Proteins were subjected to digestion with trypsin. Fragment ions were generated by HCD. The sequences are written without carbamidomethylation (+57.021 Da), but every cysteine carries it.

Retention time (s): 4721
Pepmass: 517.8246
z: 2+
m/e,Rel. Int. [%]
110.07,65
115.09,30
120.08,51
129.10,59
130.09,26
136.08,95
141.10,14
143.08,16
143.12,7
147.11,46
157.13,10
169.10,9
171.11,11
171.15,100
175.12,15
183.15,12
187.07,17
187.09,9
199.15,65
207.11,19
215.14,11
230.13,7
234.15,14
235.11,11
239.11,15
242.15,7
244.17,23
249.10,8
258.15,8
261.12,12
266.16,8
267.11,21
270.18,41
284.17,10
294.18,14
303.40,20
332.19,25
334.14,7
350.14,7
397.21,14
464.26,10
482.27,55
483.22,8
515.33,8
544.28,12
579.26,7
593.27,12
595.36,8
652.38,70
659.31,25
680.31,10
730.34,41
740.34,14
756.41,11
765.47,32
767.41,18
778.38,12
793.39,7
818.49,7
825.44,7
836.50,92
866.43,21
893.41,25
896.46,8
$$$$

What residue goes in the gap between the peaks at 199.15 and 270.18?
The interval measures 71.03 and matches alanine (A), residue mass 71.04.

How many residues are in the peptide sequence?
Number of residues: 10.

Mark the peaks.
y1 +K = 147.11, y2 +H = 284.17, y4 +PT = 482.27, y5 +L = 595.36, y6 +G = 652.38, y7 +L = 765.47, y8 +A = 836.50, b2 +VV = 199.15, b3 +A = 270.18, y1-H2O = 129.10, y1-NH3 = 130.09, y2-H2O = 266.16, y4-H2O = 464.26, y8-H2O = 818.49, a2 = 171.15, internal VA-CO = 143.12, internal VA = 171.11, internal TH = 239.11, internal ALG = 242.15, imm. H = 110.07

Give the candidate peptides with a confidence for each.
VVALGLPTHK, probability 99%
Probable co-eluting peptide: AAYADFYSK [z=2] - b2 = 143.08, y2 = 234.15, y3 = 397.21, y4 = 544.28, y5 = 659.31, y6 = 730.34, y7 = 893.41